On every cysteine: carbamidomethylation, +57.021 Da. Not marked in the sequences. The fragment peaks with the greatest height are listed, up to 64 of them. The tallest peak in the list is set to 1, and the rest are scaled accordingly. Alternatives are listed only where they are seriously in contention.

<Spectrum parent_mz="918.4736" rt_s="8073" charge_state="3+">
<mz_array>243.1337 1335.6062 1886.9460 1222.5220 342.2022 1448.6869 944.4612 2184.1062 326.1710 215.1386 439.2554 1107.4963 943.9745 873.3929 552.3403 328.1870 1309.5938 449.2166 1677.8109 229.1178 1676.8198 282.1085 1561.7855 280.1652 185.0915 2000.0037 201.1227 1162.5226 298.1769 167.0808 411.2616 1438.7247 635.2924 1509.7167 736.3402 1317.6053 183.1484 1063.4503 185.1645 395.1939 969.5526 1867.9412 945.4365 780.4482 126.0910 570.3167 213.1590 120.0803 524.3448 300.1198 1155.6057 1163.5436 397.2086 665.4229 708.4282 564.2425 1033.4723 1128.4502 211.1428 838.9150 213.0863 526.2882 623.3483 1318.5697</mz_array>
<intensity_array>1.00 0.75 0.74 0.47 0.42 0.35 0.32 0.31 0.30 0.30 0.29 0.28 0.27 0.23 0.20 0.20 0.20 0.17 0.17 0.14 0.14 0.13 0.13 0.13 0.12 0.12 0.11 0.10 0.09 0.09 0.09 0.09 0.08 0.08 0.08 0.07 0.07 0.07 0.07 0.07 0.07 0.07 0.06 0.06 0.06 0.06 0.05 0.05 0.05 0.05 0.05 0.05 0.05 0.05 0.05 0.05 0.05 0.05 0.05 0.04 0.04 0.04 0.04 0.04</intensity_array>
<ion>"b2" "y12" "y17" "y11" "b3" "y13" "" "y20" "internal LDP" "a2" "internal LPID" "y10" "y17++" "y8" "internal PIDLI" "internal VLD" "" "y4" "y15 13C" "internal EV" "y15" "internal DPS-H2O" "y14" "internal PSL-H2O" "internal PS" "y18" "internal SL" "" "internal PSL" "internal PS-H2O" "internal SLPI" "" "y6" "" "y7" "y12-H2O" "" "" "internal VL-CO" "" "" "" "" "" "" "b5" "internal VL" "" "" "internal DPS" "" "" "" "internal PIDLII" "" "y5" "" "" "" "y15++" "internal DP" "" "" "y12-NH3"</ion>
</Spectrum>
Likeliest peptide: LEVLDPSLPIDLIIDYAHTADGMNK (confidence 99%)
Chemical formula: C123H197N29O40S
Theoretical neutral mass: 2752.3993 Da
Error: -0.1 ppm
Intensity explained: 82%
Bonds covered: 16 of 24
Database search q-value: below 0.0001
Protein match: UDP-N-acetylmuramoyl-L-alanyl-D-glutamate--L-lysine ligase (murE, P65479)
Residues whose order the peaks leave open: L1-E2, L4-D5, P6-S7, P9-I10, Y16-A17, G22-K25

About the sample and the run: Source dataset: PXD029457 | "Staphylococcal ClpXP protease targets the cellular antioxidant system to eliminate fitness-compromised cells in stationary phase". This sample is of Staphylococcus aureus origin. Proteolysis was carried out with trypsin. Instrument for these spectra: Orbitrap Fusion Lumos.